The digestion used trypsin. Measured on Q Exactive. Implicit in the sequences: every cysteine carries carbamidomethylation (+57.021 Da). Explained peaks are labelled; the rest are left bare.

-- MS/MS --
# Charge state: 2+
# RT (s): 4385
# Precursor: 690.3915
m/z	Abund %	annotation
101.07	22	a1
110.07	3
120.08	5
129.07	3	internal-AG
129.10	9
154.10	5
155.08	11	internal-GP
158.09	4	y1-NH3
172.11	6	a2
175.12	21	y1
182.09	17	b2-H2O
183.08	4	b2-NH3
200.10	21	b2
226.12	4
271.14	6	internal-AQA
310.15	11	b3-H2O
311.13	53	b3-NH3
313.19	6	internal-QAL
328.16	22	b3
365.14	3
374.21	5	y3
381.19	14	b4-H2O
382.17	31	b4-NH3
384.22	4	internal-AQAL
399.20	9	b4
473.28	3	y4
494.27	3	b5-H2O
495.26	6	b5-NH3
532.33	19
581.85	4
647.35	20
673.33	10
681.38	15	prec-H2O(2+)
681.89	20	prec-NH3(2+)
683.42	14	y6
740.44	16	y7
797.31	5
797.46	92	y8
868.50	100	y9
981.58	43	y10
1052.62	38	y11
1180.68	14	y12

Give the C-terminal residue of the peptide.
R (arginine).

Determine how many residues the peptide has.
Length: 14 residues.

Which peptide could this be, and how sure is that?
QAQALAGGPLVQAR [99%]

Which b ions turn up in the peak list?
b2, b3 and b4.